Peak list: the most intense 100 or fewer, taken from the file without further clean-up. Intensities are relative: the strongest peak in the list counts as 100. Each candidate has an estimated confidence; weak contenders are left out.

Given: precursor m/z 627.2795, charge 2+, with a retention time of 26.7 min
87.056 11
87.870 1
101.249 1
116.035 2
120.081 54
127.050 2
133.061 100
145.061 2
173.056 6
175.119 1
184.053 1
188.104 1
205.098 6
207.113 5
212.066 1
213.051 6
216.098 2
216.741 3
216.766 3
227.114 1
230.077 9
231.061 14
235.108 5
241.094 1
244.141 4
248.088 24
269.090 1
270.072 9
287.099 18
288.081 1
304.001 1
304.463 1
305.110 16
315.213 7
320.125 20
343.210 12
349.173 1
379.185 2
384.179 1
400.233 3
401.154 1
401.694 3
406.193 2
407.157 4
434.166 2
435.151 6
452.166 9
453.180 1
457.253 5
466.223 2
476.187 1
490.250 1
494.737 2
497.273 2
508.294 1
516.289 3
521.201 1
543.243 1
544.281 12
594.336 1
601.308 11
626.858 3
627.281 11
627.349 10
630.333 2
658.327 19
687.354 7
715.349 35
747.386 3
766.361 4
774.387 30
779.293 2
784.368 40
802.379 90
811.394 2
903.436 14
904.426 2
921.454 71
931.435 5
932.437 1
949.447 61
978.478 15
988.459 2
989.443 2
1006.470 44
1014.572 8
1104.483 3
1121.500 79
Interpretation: RSVGGSGGGSFGDN
Estimated confidence: 99%
Modifications: none
Calculated monoisotopic mass: 1252.5432 Da
Error: +1.0 ppm
Backbone bonds with an ion: 12 of 13
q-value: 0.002
Protein's organism: Homo sapiens
Peak annotations: 133.061 [y1] | 248.088 [y2] | 305.110 [y3] | 244.141 [b2] | 343.210 [b3] | 400.233 [b4] | 457.253 [b5] | 544.281 [b6] | 601.308 [b7] | 658.327 [b8] | 715.349 [b9] | 802.379 [b10] | 401.694 [b10(2+)] | 949.447 [b11] | 1006.470 [b12] | 1121.500 [b13] | 116.035 [y1-NH3] | 230.077 [y2-H2O] | 231.061 [y2-NH3] | 287.099 [y3-H2O] | 288.081 [y3-NH3] | 434.166 [y4-H2O] | 435.151 [y4-NH3] | 521.201 [y5-H2O] | 779.293 [y9-H2O] | 227.114 [b2-NH3] | 349.173 [b9-H2O(2+)] | 784.368 [b10-H2O] | 931.435 [b11-H2O] | 466.223 [b11-H2O(2+)] | 988.459 [b12-H2O] | 989.443 [b12-NH3] | 494.737 [b12-H2O(2+)] | 1104.483 [b13-NH3] | 315.213 [a3] | 516.289 [a6] | 630.333 [a8] | 687.354 [a9] | 774.387 [a10] | 921.454 [a11] | 978.478 [a12] | 627.281 [parent(2+)] | 127.050 [GS-H2O internal] | 145.061 [GS internal] | 173.056 [GD internal] | 205.098 [FG internal] | 207.113 [SF-CO internal] | 235.108 [SF internal] | 320.125 [FGD internal] | 407.157 [SFGD internal] | 87.056 [immonium N] | 120.081 [immonium F] | 932.437 [b11-H2O 13C]

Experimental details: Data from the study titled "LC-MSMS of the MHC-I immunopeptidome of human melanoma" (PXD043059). Source species: Homo sapiens. Experimental condition: extract: MHC class I immunoprecipitated peptides. No protease digestion was performed before the peptides were measured. Instrument of acquisition: orbitrap.